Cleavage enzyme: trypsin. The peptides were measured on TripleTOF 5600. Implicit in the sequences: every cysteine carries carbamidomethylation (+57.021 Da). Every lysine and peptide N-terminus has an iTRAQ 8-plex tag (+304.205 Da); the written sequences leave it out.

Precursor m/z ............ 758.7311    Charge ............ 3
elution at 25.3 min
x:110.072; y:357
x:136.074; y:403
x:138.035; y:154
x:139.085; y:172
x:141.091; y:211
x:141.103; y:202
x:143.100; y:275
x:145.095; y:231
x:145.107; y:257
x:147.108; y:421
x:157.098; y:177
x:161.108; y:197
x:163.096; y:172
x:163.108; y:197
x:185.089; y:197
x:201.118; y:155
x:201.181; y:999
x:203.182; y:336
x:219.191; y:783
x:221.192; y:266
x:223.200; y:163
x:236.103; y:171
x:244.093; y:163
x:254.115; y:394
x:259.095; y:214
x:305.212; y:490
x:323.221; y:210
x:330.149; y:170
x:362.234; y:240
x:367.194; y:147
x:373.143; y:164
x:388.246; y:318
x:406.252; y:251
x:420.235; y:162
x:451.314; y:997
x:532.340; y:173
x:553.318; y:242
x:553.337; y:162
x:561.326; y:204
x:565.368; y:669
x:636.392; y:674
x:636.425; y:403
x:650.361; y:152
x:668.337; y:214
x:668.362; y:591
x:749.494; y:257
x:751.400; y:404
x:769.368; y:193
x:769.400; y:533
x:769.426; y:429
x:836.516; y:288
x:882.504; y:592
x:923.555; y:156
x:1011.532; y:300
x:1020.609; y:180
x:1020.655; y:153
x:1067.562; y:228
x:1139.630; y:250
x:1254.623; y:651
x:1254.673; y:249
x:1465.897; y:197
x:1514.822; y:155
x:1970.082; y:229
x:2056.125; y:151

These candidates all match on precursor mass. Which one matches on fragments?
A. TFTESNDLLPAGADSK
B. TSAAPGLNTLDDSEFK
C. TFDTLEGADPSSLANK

Candidate C: TFDTLEGADPSSLANK. Matched b and y ions per candidate: 2 for A, 1 for B and 13 for C.

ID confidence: 99%
Annotation: 244.093 internal GAD, 451.314 y_1, 553.337 b_2, 565.368 y_2, 636.392 y_3, 650.361 b_3-H2O, 668.362 b_3, 749.494 y_4, 751.400 b_4-H2O, 769.400 b_4, 836.516 y_5, 882.504 b_5, 923.555 y_6, 1011.532 b_6, 1020.609 y_7, 1254.623 b_9